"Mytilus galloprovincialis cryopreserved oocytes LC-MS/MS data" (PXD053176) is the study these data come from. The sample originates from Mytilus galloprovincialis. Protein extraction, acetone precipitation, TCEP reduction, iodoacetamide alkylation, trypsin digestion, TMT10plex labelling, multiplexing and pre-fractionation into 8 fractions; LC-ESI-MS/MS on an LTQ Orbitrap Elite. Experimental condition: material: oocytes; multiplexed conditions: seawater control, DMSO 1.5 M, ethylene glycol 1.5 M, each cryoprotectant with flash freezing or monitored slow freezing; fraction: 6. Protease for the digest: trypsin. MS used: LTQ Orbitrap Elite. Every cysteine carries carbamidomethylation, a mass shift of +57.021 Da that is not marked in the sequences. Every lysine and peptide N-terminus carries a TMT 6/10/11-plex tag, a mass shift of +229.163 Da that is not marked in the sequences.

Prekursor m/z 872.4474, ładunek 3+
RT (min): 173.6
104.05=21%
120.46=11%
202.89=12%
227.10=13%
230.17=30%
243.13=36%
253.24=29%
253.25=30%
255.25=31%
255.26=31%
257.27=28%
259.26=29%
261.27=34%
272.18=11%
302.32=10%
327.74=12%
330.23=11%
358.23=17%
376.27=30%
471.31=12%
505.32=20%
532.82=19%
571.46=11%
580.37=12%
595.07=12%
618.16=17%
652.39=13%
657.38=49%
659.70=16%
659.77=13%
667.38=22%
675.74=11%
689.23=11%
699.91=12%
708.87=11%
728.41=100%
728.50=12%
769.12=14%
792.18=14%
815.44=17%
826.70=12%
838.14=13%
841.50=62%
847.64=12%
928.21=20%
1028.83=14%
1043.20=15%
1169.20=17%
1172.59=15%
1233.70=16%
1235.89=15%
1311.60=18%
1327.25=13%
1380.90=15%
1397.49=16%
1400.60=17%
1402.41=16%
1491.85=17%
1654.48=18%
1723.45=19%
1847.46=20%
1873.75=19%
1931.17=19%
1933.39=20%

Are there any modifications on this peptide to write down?
No reportable modification.

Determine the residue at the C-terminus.
Lysine (K).

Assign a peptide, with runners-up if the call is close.
QIADAIMQNMPETQYFEK
How sure: firm, 99%

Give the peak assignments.
b5 at 728.41; b6 at 841.50; b4 at 657.38; y1 at 376.27; intact tag at 230.17; immonium M at 104.05; y2 at 505.32; y4 at 815.44; b1 at 358.23; y3 at 652.39; b2 at 471.31; a1 at 330.23

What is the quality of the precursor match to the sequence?
Taking 872.4465 as the calculated m/z, the error equals +1.0 ppm.